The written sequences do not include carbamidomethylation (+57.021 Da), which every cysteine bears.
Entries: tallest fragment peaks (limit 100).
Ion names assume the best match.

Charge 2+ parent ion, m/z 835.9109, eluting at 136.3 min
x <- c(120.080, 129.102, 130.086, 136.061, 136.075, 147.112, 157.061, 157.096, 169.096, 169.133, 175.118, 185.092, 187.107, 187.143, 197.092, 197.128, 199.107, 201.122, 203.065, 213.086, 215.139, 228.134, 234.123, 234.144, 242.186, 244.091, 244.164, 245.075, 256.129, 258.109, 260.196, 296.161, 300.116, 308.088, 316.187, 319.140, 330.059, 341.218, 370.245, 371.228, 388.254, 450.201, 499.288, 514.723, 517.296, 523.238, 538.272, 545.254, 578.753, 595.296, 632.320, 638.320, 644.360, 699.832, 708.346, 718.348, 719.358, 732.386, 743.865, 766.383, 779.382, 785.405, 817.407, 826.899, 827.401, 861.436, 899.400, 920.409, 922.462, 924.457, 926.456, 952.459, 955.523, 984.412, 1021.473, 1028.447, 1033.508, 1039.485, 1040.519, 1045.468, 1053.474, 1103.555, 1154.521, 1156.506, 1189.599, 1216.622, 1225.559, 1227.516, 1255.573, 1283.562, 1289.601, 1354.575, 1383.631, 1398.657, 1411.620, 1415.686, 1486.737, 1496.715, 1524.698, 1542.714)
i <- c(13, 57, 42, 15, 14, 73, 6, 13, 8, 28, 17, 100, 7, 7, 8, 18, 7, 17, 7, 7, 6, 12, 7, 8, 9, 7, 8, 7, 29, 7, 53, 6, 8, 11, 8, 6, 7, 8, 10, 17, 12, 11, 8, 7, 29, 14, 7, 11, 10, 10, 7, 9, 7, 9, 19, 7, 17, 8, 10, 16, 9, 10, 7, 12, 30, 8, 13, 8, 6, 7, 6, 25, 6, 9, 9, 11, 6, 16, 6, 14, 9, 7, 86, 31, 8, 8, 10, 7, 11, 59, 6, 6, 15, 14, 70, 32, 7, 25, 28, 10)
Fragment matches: 147.11 -> y(1), 260.20 -> y(2), 388.25 -> y(3), 517.30 -> y(4), 632.32 -> y(5), 719.36 -> y(6), 1189.60 -> y(9), 595.30 -> y(9) 2+, 1415.69 -> y(11), 708.35 -> y(11) 2+, 1486.74 -> y(12), 743.87 -> y(12) 2+, 779.38 -> y(13) 2+, 185.09 -> b(2), 256.13 -> b(3), 638.32 -> b(6), 766.38 -> b(7), 952.46 -> b(8), 1039.49 -> b(9), 1154.52 -> b(10), 1283.56 -> b(11), 1411.62 -> b(12), 1524.70 -> b(13), 129.10 -> y(1)-H2O, 130.09 -> y(1)-NH3, 242.19 -> y(2)-H2O, 370.25 -> y(3)-H2O, 371.23 -> y(3)-NH3, 499.29 -> y(4)-H2O, 1398.66 -> y(11)-NH3, 699.83 -> y(11)-NH3 2+, 1021.47 -> b(9)-H2O, 157.10 -> a(2), 228.13 -> a(3), 1255.57 -> a(11), 1383.63 -> a(12), 1496.72 -> a(13), 826.90 -> parent-H2O 2+, 827.40 -> parent-NH3 2+, 169.10 -> int. AP, 203.07 -> int. SD, 245.08 -> int. DE, 258.11 -> int. EQ
Likeliest peptide: (ac)-AAAPERQWSDEQLK
Estimated confidence: 99%
PTMs: acetylation on the N-terminus | Backbone bonds with an ion: 12 of 13 | Protein match: peptidylprolyl isomerase (fkbp3, Q503C0) | Position in protein: 2-15 | Residues whose order the peaks leave open: P4-E5

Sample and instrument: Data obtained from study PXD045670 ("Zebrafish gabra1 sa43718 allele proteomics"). Species sampled: Danio rerio. Sample details: material: whole brain homogenate. Cleavage enzyme: trypsin. Source instrument: Q Exactive.